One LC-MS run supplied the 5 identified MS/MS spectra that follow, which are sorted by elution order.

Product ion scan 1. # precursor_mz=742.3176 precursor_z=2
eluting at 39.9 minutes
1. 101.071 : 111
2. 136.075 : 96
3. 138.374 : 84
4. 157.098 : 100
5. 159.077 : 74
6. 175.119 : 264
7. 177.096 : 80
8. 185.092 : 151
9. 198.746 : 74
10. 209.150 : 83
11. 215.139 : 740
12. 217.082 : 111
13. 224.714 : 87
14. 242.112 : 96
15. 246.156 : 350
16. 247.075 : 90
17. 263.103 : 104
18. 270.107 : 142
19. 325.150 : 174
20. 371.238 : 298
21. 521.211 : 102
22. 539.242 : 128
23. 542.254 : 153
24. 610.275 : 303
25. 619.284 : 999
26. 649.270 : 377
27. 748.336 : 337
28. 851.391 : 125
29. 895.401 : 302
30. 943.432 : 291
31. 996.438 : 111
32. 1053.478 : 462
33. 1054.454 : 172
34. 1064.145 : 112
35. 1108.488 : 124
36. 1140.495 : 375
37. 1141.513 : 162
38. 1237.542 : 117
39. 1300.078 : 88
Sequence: MDPSGTFVQC(cam)DAR - 99%
Fragment assignments:
1. 101.071 : 111 <Imm-Q>
2. 136.075 : 96 <?>
3. 138.374 : 84 <?>
4. 157.098 : 100 <PS-CO internal>
5. 159.077 : 74 <GT internal>
6. 175.119 : 264 <y1>
7. 177.096 : 80 <?>
8. 185.092 : 151 <PS internal>
9. 198.746 : 74 <?>
10. 209.150 : 83 <?>
11. 215.139 : 740 <?>
12. 217.082 : 111 <?>
13. 224.714 : 87 <?>
14. 242.112 : 96 <PSG internal>
15. 246.156 : 350 <y2>
16. 247.075 : 90 <b2>
17. 263.103 : 104 <?>
18. 270.107 : 142 <?>
19. 325.150 : 174 <?>
20. 371.238 : 298 <?>
21. 521.211 : 102 <y4>
22. 539.242 : 128 <?>
23. 542.254 : 153 <?>
24. 610.275 : 303 <y11-H2O^2>
25. 619.284 : 999 <y11^2>
26. 649.270 : 377 <y5>
27. 748.336 : 337 <y6>
28. 851.391 : 125 <?>
29. 895.401 : 302 <y7>
30. 943.432 : 291 <?>
31. 996.438 : 111 <y8>
32. 1053.478 : 462 <y9>
33. 1054.454 : 172 <?>
34. 1064.145 : 112 <?>
35. 1108.488 : 124 <?>
36. 1140.495 : 375 <y10>
37. 1141.513 : 162 <?>
38. 1237.542 : 117 <y11>
39. 1300.078 : 88 <?>

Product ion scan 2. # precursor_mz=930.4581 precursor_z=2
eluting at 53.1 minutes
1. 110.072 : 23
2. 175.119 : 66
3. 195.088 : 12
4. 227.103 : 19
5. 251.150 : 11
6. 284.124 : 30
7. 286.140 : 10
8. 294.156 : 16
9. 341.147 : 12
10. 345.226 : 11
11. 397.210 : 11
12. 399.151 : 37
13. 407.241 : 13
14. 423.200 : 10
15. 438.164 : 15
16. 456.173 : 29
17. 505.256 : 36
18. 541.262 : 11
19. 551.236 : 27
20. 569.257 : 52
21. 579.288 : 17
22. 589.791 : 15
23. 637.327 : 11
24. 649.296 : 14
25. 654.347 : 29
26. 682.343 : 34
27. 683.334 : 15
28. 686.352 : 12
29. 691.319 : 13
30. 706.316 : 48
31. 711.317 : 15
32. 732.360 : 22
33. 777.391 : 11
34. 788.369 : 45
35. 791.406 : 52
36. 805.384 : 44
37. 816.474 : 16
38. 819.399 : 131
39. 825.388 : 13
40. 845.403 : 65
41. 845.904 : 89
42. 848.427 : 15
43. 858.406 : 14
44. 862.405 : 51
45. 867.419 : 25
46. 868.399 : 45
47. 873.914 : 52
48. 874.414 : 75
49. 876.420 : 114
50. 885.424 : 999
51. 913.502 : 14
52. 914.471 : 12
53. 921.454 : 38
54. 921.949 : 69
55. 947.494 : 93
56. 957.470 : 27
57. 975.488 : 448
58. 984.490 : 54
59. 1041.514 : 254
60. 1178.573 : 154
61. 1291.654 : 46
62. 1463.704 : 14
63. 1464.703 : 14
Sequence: IGPEGDLHGVPPGEC(cam)AVR - 99%
Fragment assignments:
1. 110.072 : 23 <Imm-H>
2. 175.119 : 66 <y1>
3. 195.088 : 12 <HG internal>
4. 227.103 : 19 <PE internal>
5. 251.150 : 11 <LH internal>
6. 284.124 : 30 <GPE internal>
7. 286.140 : 10 <GDL internal>
8. 294.156 : 16 <HGV internal>
9. 341.147 : 12 <GPEG internal>
10. 345.226 : 11 <y3>
11. 397.210 : 11 <b4>
12. 399.151 : 37 <PEGD internal>
13. 407.241 : 13 <LHGV internal>
14. 423.200 : 10 <GDLH internal>
15. 438.164 : 15 <?>
16. 456.173 : 29 <?>
17. 505.256 : 36 <y4>
18. 541.262 : 11 <a6>
19. 551.236 : 27 <?>
20. 569.257 : 52 <b6>
21. 579.288 : 17 <?>
22. 589.791 : 15 <y11^2>
23. 637.327 : 11 <y12-H2O^2>
24. 649.296 : 14 <PEGDLH internal>
25. 654.347 : 29 <a7>
26. 682.343 : 34 <b7>
27. 683.334 : 15 <?>
28. 686.352 : 12 <?>
29. 691.319 : 13 <y6>
30. 706.316 : 48 <?>
31. 711.317 : 15 <?>
32. 732.360 : 22 <y14^2>
33. 777.391 : 11 <?>
34. 788.369 : 45 <y7>
35. 791.406 : 52 <a8>
36. 805.384 : 44 <?>
37. 816.474 : 16 <?>
38. 819.399 : 131 <b8>
39. 825.388 : 13 <?>
40. 845.403 : 65 <y16^2>
41. 845.904 : 89 <y16^2 isotope>
42. 848.427 : 15 <a9>
43. 858.406 : 14 <b9-H2O>
44. 862.405 : 51 <?>
45. 867.419 : 25 <y8-H2O>
46. 868.399 : 45 <y8-NH3>
47. 873.914 : 52 <y17^2>
48. 874.414 : 75 <y17^2 isotope>
49. 876.420 : 114 <b9>
50. 885.424 : 999 <y8>
51. 913.502 : 14 <?>
52. 914.471 : 12 <?>
53. 921.454 : 38 <prec-H2O^2>
54. 921.949 : 69 <prec-NH3^2>
55. 947.494 : 93 <a10>
56. 957.470 : 27 <b10-H2O>
57. 975.488 : 448 <b10>
58. 984.490 : 54 <y9>
59. 1041.514 : 254 <y10>
60. 1178.573 : 154 <y11>
61. 1291.654 : 46 <y12>
62. 1463.704 : 14 <y14>
63. 1464.703 : 14 <y14 isotope>

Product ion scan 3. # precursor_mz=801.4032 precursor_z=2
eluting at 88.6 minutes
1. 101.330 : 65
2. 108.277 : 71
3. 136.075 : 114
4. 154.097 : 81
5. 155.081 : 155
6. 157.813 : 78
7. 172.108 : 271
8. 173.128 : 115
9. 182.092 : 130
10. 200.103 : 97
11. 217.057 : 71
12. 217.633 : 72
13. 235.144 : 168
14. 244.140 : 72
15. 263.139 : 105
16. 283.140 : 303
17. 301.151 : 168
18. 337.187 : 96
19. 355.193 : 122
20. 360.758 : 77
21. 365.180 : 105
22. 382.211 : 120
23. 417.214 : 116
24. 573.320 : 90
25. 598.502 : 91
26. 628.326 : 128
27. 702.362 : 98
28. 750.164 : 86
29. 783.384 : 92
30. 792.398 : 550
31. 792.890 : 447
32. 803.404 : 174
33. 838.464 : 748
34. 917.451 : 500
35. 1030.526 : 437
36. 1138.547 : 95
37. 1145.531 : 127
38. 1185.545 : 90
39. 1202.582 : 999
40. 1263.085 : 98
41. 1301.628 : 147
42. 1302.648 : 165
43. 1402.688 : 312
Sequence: QATVGDINTERPGML - 99%
Fragment assignments:
1. 101.330 : 65 <?>
2. 108.277 : 71 <?>
3. 136.075 : 114 <?>
4. 154.097 : 81 <?>
5. 155.081 : 155 <PG internal>
6. 157.813 : 78 <?>
7. 172.108 : 271 <a2>
8. 173.128 : 115 <?>
9. 182.092 : 130 <b2-H2O>
10. 200.103 : 97 <b2>
11. 217.057 : 71 <?>
12. 217.633 : 72 <?>
13. 235.144 : 168 <?>
14. 244.140 : 72 <?>
15. 263.139 : 105 <y2>
16. 283.140 : 303 <b3-H2O>
17. 301.151 : 168 <b3>
18. 337.187 : 96 <?>
19. 355.193 : 122 <?>
20. 360.758 : 77 <?>
21. 365.180 : 105 <?>
22. 382.211 : 120 <b4-H2O>
23. 417.214 : 116 <y4>
24. 573.320 : 90 <y5>
25. 598.502 : 91 <?>
26. 628.326 : 128 <?>
27. 702.362 : 98 <y6>
28. 750.164 : 86 <?>
29. 783.384 : 92 <?>
30. 792.398 : 550 <prec-H2O^2>
31. 792.890 : 447 <prec-NH3^2>
32. 803.404 : 174 <y7>
33. 838.464 : 748 <?>
34. 917.451 : 500 <y8>
35. 1030.526 : 437 <y9>
36. 1138.547 : 95 <?>
37. 1145.531 : 127 <?>
38. 1185.545 : 90 <y11-NH3>
39. 1202.582 : 999 <y11>
40. 1263.085 : 98 <?>
41. 1301.628 : 147 <y12>
42. 1302.648 : 165 <?>
43. 1402.688 : 312 <y13>

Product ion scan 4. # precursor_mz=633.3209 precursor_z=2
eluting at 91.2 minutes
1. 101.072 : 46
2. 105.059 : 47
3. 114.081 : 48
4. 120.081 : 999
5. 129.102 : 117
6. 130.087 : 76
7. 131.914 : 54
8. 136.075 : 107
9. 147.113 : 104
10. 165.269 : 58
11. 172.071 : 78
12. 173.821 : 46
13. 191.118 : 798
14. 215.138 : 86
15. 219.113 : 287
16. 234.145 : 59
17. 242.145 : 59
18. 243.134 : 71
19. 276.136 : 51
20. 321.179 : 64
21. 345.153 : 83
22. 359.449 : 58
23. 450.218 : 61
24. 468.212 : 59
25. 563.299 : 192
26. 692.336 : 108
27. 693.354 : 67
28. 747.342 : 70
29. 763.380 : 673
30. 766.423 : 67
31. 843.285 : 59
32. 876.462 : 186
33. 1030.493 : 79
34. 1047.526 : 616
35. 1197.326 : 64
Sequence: AFGNLAELESSK - 99%
Fragment assignments:
1. 101.072 : 46 <?>
2. 105.059 : 47 <?>
3. 114.081 : 48 <?>
4. 120.081 : 999 <Imm-F>
5. 129.102 : 117 <y1-H2O>
6. 130.087 : 76 <y1-NH3>
7. 131.914 : 54 <?>
8. 136.075 : 107 <?>
9. 147.113 : 104 <y1>
10. 165.269 : 58 <?>
11. 172.071 : 78 <GN internal>
12. 173.821 : 46 <?>
13. 191.118 : 798 <a2>
14. 215.138 : 86 <EL-CO internal>
15. 219.113 : 287 <b2>
16. 234.145 : 59 <y2>
17. 242.145 : 59 <?>
18. 243.134 : 71 <EL internal>
19. 276.136 : 51 <b3>
20. 321.179 : 64 <y3>
21. 345.153 : 83 <?>
22. 359.449 : 58 <?>
23. 450.218 : 61 <y4>
24. 468.212 : 59 <?>
25. 563.299 : 192 <y5>
26. 692.336 : 108 <y6>
27. 693.354 : 67 <?>
28. 747.342 : 70 <?>
29. 763.380 : 673 <y7>
30. 766.423 : 67 <?>
31. 843.285 : 59 <?>
32. 876.462 : 186 <y8>
33. 1030.493 : 79 <y10-NH3>
34. 1047.526 : 616 <y10>
35. 1197.326 : 64 <?>

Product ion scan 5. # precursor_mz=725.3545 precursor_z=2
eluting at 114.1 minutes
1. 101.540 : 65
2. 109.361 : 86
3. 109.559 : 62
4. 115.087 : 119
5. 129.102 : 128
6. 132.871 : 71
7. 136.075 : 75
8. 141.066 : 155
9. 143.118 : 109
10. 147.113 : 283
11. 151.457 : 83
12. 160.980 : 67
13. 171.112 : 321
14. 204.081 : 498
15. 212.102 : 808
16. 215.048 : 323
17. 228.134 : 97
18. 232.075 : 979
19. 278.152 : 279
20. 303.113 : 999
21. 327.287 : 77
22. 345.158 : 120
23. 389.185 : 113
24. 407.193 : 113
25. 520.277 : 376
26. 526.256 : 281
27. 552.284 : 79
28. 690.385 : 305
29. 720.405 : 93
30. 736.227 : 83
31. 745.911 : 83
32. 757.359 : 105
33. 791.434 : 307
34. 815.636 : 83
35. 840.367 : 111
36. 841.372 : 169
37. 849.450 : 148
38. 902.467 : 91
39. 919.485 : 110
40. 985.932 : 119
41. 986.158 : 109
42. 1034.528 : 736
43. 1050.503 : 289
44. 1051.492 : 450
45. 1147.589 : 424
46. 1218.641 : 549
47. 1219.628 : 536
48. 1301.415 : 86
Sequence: AC(cam)ALDQTGLLEMK - 99%
Fragment assignments:
1. 101.540 : 65 <?>
2. 109.361 : 86 <?>
3. 109.559 : 62 <?>
4. 115.087 : 119 <?>
5. 129.102 : 128 <y1-H2O>
6. 132.871 : 71 <?>
7. 136.075 : 75 <?>
8. 141.066 : 155 <?>
9. 143.118 : 109 <GL-CO internal>
10. 147.113 : 283 <y1>
11. 151.457 : 83 <?>
12. 160.980 : 67 <?>
13. 171.112 : 321 <GL internal>
14. 204.081 : 498 <a2>
15. 212.102 : 808 <?>
16. 215.048 : 323 <?>
17. 228.134 : 97 <?>
18. 232.075 : 979 <b2>
19. 278.152 : 279 <y2>
20. 303.113 : 999 <b3>
21. 327.287 : 77 <?>
22. 345.158 : 120 <C(cam)AL internal>
23. 389.185 : 113 <y3-H2O>
24. 407.193 : 113 <y3>
25. 520.277 : 376 <y4>
26. 526.256 : 281 <?>
27. 552.284 : 79 <?>
28. 690.385 : 305 <y6>
29. 720.405 : 93 <?>
30. 736.227 : 83 <?>
31. 745.911 : 83 <?>
32. 757.359 : 105 <?>
33. 791.434 : 307 <y7>
34. 815.636 : 83 <?>
35. 840.367 : 111 <?>
36. 841.372 : 169 <?>
37. 849.450 : 148 <?>
38. 902.467 : 91 <y8-NH3>
39. 919.485 : 110 <y8>
40. 985.932 : 119 <?>
41. 986.158 : 109 <?>
42. 1034.528 : 736 <y9>
43. 1050.503 : 289 <?>
44. 1051.492 : 450 <?>
45. 1147.589 : 424 <y10>
46. 1218.641 : 549 <y11>
47. 1219.628 : 536 <?>
48. 1301.415 : 86 <?>

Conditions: Sampled organism(s): Homo sapiens. Conditions of this sample: method: Q Exactive, LC-MS/MS. Peptides were fragmented with HCD.